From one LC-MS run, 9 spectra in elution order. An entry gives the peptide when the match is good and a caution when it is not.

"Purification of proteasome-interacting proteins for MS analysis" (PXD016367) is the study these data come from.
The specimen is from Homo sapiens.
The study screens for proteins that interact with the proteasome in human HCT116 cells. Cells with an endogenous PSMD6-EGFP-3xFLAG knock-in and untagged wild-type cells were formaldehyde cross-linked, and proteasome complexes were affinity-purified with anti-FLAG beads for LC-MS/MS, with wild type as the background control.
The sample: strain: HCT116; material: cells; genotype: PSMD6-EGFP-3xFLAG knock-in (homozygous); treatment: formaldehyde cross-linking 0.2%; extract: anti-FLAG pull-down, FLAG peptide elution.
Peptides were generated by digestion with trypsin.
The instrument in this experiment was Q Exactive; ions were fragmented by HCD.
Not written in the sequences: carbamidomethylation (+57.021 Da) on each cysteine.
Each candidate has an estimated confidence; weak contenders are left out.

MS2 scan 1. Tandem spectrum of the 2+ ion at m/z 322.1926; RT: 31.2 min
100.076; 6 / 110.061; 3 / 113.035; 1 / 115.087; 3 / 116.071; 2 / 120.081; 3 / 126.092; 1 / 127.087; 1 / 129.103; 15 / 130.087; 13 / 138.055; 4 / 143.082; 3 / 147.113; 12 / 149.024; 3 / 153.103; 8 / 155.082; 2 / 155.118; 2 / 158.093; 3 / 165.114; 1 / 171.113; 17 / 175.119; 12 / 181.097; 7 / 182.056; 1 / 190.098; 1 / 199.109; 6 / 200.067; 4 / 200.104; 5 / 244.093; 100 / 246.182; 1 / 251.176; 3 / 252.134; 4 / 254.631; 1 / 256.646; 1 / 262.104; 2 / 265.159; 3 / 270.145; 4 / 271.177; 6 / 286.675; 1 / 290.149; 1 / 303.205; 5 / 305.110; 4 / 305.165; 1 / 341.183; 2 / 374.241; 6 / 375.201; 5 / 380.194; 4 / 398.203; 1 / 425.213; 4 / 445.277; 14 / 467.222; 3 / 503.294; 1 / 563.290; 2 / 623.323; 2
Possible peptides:
  (+26)-ATAAGVK	70%
Fragment ions:
129.10  y1-H2O+
130.09  y1-NH3+
147.11  y1+
171.11  a2+
181.10  b2-H2O+
199.11  b2+
200.10  int AAG
246.18  y2+
252.13  b3-H2O+
270.15  b3+
303.21  y3+
341.18  b4+
374.24  y4+
380.19  b5-H2O+
398.20  b5+
445.28  y5+

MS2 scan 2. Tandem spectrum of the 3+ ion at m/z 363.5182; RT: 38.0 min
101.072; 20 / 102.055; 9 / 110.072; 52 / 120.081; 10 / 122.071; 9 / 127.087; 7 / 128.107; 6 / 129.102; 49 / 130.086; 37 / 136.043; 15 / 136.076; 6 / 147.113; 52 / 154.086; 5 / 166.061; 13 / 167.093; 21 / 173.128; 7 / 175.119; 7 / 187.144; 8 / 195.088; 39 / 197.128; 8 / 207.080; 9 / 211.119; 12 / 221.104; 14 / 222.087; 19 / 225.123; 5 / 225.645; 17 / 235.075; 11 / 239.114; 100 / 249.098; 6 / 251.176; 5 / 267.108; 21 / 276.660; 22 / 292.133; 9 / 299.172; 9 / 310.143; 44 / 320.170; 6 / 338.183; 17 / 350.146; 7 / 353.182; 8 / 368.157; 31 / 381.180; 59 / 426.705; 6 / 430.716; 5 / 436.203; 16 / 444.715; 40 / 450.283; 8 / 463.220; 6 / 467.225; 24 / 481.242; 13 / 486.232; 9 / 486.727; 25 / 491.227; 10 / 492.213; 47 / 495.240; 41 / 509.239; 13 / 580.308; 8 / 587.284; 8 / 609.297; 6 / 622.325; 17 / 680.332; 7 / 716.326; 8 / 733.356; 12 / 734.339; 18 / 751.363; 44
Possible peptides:
  VTHELQAM(diox)K	90%
Calculated monoisotopic mass: 1087.5332 Da
Intensity explained: 76%
Source protein: 26S proteasome regulatory subunit 6A (PSMC3, P17980)
Location: 62-70
Fragment ions:
101.07  Q immonium
102.06  E immonium
110.07  H immonium
129.10  y1-H2O+
130.09  y1-NH3+
147.11  y1+
173.13  a2+
207.08  int AM(diox)-CO
211.12  int TH-CO
221.10  int TH-H2O
235.08  int AM(diox)
239.11  int TH
249.10  int HE-H2O
267.11  int HE
292.13  y2-H2O+
310.14  y2+
320.17  b3-H2O+
338.18  b3+
350.15  int THE-H2O
368.16  int THE
381.18  y3+
436.20  y7-NH3++
444.72  y7++
467.23  b4+
481.24  int THEL
486.23  y8-H2O++
486.73  y8-NH3++
491.23  y4-H2O+
492.21  y4-NH3+
495.24  y8++
509.24  y4+
580.31  b5+
622.33  y5+
733.36  y6-H2O+
734.34  y6-NH3+
751.36  y6+

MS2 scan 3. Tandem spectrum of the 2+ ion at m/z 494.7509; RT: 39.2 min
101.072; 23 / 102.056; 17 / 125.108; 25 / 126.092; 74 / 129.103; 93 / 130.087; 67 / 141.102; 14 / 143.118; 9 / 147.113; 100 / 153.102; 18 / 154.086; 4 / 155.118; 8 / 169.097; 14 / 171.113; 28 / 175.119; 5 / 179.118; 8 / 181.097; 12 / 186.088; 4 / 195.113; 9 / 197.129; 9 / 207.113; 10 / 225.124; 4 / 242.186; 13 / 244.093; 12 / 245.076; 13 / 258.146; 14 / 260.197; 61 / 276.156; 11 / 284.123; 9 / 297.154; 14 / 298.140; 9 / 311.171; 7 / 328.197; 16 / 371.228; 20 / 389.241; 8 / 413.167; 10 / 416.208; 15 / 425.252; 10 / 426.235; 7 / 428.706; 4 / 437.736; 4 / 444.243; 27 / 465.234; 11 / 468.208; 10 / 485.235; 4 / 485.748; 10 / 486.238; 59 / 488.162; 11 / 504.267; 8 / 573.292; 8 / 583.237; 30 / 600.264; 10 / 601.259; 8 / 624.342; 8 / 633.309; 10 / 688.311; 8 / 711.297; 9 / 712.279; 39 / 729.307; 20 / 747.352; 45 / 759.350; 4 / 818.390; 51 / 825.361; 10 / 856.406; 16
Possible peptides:
  (ac)-KANEDELK	90%
Calculated monoisotopic mass: 987.4873 Da
Intensity explained: 64%
Source protein: 26S proteasome non-ATPase regulatory subunit 6 (PSMD6, Q15008)
Location: 75-82
Fragment ions:
102.06  E immonium
129.10  y1-H2O+
130.09  y1-NH3+
143.12  a1+
147.11  y1+
171.11  b1+
186.09  int AN
225.12  b2-NH3+
242.19  y2-H2O+
244.09  int NE
245.08  int ED
260.20  y2+
328.20  a3+
371.23  y3-H2O+
389.24  y3+
468.21  b4-NH3+
485.24  b4+
485.75  precursor-H2O++
486.24  precursor-NH3++
488.16  int NEDE
504.27  y4+
583.24  b5-NH3+
600.26  b5+
633.31  y5+
711.30  b6-H2O+
712.28  b6-NH3+
729.31  b6+
747.35  y6+
818.39  y7+
825.36  b7-NH3+

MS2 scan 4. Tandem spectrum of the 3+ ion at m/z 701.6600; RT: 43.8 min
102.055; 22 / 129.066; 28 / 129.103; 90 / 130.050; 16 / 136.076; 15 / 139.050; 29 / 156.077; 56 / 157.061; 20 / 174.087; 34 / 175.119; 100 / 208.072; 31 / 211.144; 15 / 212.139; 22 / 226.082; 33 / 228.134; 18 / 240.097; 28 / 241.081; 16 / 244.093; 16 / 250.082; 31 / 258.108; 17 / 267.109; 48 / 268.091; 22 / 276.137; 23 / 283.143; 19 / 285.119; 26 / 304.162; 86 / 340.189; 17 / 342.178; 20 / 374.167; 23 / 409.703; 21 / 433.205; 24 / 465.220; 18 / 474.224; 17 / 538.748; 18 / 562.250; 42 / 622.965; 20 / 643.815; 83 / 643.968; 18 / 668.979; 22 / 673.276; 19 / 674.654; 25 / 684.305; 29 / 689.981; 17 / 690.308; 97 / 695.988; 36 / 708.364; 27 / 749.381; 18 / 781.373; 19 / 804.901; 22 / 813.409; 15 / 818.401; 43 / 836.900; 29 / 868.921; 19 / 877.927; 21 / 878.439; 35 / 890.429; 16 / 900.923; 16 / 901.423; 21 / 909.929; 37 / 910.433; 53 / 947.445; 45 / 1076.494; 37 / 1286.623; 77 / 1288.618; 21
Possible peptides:
  (ac)-NQEQM(ox)KPLEEKQEEER	90%
Calculated monoisotopic mass: 2101.9586 Da
Intensity explained: 62%
Source protein: 26S proteasome regulatory subunit 4 (PSMC1, P62191)
Location: 81-96
Fragment ions:
102.06  E immonium
129.07  a1+
157.06  b1+
175.12  y1+
211.14  int PL
240.10  int QE-H2O
258.11  int QE
267.11  b2-H2O+
268.09  b2-NH3+
276.14  int M(ox)K
285.12  b2+
304.16  y2+
340.19  int PLE
409.70  y6++
433.21  y3+
465.22  y7-H2O++
474.22  y7++
538.75  y8++
562.25  y4+
643.82  y10++
673.28  y5-NH3+
690.31  y5+
695.99  precursor-NH3+++
749.38  y12-CH4SO++
781.37  y12++
818.40  y6+
836.90  y13-NH3++
877.93  y14-CH4SO++
900.92  y14-H2O++
901.42  y14-NH3++
909.93  y14++
910.43  y14++ isotope
947.45  y7+
1076.49  y8+
1286.62  y10+

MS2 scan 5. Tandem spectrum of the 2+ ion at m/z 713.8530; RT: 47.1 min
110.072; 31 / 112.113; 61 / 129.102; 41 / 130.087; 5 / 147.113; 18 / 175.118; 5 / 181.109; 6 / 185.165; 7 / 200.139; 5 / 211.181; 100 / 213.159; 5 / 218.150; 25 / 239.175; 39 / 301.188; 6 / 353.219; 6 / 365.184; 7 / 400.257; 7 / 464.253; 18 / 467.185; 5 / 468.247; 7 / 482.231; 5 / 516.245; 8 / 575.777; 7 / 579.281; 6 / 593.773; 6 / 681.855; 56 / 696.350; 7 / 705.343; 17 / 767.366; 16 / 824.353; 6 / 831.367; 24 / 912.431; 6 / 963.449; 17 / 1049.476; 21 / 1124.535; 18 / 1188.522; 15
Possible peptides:
  (+26)-VINDKHDDVM(ox)AK	85%
Calculated monoisotopic mass: 1425.6922 Da
Intensity explained: 76%
Source protein: 26S proteasome non-ATPase regulatory subunit 1 (PSMD1, Q99460)
Location: 716-727
Fragment ions:
110.07  H immonium
129.10  y1-H2O+
130.09  y1-NH3+
147.11  y1+
200.14  y2-H2O+
211.18  a2+
218.15  y2+
239.18  b2+
301.19  y3-CH4SO+
353.22  b3+
365.18  y3+
400.26  y4-CH4SO+
464.25  y4+
468.25  b4+
482.23  b8++
579.28  y5+
681.86  precursor-CH4SO++
705.34  precursor-NH3++
767.37  y7-CH4SO+
831.37  y7+
963.45  b8+
1124.54  y10-CH4SO+
1188.52  y10+

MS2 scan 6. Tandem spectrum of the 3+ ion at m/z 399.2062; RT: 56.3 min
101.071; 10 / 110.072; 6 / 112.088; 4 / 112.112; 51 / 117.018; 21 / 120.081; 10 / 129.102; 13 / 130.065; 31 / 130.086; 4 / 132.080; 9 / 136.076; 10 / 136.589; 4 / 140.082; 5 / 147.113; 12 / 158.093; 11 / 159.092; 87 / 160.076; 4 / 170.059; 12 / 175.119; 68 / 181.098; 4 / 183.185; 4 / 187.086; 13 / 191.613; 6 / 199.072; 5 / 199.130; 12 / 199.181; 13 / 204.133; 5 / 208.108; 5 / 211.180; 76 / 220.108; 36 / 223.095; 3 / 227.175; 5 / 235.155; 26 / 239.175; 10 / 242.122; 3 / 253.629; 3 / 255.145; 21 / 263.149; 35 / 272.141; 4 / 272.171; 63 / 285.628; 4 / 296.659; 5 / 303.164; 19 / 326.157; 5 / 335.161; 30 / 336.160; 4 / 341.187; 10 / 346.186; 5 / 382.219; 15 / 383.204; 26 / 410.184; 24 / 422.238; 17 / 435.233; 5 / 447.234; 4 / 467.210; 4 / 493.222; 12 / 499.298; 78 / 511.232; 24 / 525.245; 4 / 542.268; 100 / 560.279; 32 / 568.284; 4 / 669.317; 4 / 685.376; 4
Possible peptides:
  (+26)-VHM(ox)TWVQPR	90%
Calculated monoisotopic mass: 1194.5968 Da
Intensity explained: 46%
Source protein: 26S proteasome non-ATPase regulatory subunit 13 (PSMD13, Q9UNM6)
Location: 331-339
Fragment ions:
101.07  Q immonium
110.07  H immonium
112.09  R-NH3 immonium
132.08  b2++
136.59  y2++
158.09  y1-NH3+
159.09  W immonium
175.12  y1+
235.16  a2+
255.15  y2-NH3+
263.15  b2+
272.17  y2+
346.19  b3-CH4SO+
382.22  y3-H2O+
383.20  y3-NH3+
410.18  b3+
447.23  b4-CH4SO+
493.22  b4-H2O+
499.30  y4+
511.23  b4+
685.38  y5+

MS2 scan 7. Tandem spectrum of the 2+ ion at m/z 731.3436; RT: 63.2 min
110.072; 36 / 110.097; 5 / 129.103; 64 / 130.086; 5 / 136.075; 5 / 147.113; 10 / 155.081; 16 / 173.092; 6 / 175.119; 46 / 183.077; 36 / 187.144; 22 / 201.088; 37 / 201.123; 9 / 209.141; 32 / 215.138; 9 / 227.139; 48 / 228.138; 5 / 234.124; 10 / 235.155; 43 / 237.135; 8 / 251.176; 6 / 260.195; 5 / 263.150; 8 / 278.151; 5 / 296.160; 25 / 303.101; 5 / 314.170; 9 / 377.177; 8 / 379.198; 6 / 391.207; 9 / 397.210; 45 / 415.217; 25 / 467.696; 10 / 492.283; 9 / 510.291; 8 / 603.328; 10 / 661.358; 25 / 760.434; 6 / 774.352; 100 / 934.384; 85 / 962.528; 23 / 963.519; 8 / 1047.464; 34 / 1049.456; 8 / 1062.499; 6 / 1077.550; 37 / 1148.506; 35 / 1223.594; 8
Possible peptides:
  (ac)-GTLTLCPYHSDR	80%
Fragment ions:
110.07  H immonium
136.08  Y immonium
173.09  a2+
175.12  y1+
183.08  b2-H2O+
187.14  int TL-CO
201.09  b2+
215.14  int TL
296.16  b3-H2O+
314.17  b3+
377.18  y3+
397.21  b4-H2O+
415.22  b4+
467.70  y7++
510.29  b5-H2O+
774.35  y6+
934.38  y7+
1047.46  y8+
1148.51  y9+

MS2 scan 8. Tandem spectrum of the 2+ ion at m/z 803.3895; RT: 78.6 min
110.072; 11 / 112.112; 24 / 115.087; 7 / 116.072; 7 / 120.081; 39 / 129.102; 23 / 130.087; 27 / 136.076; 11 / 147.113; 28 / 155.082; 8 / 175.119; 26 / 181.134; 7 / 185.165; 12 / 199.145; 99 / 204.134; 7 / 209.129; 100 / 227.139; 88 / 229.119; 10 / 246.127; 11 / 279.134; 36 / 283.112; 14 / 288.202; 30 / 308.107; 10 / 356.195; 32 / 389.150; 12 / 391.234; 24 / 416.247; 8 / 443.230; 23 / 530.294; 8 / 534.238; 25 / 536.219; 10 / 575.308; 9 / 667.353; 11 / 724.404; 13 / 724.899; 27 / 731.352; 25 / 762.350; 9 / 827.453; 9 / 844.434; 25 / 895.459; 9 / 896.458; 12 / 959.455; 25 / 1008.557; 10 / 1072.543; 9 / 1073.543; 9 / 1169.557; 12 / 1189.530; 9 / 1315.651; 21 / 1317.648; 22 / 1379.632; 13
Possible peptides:
  (+26)-ISFCLDIHNM(ox)SVK	85%
Calculated monoisotopic mass: 1604.7691 Da
Intensity explained: 67%
Source protein: 26S proteasome non-ATPase regulatory subunit 3 (PSMD3, O43242)
Location: 480-492
Fragment ions:
110.07  H immonium
112.11  a1+
120.08  F immonium
129.10  y1-H2O+
130.09  y1-NH3+
147.11  y1+
199.15  a2+
209.13  b2-H2O+
227.14  b2+
229.12  int LD
308.11  int FC
356.20  b3-H2O+
389.15  int CLD
416.25  y4-CH4SO+
530.29  y5-CH4SO+
534.24  b4+
536.22  int FCLD
667.35  y6-CH4SO+
731.35  y6+
762.35  b6+
844.43  y7+
895.46  y8-CH4SO+
959.46  y8+
1072.54  y9+
1073.54  y9+ isotope
1315.65  y11-CH4SO+
1379.63  y11+

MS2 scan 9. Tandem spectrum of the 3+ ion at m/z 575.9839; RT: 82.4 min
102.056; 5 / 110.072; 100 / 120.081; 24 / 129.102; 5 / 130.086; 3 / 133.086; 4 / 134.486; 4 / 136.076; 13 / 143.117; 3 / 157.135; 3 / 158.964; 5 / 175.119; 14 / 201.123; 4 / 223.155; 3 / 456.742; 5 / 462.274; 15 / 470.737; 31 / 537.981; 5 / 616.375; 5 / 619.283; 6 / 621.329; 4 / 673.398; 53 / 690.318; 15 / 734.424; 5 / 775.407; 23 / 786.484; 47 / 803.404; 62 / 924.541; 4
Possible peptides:
  (ac)-RYQEALHLGSQLLR	75%
Fragment ions:
102.06  E immonium
110.07  H immonium
136.08  Y immonium
175.12  y1+
462.27  y8++
470.74  b7++
616.38  y5+
619.28  b4+
673.40  y6+
690.32  b5+
775.41  a6+
786.48  y7+
803.40  b6+